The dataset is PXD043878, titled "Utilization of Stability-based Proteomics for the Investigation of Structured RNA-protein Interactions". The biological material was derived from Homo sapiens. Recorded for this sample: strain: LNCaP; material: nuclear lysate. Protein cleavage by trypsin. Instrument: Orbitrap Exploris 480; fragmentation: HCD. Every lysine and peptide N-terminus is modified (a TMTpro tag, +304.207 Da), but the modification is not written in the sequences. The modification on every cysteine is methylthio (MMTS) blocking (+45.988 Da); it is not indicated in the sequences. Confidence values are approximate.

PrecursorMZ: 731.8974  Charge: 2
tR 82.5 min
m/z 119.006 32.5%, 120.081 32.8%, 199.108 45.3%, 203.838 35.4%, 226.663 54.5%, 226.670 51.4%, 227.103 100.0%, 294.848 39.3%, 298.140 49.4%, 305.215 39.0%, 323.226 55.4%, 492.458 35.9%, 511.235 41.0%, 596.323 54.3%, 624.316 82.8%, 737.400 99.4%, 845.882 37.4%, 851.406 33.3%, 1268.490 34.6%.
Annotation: b2 +CG 511.24, b3 +L 624.32, b4 +L 737.40, a3 596.32, internal-PEA 298.14, intact tag 305.22
Peptide candidates:
#1 CGLLPISPEAL [40%]
Precursor neutral mass: 1461.780 Da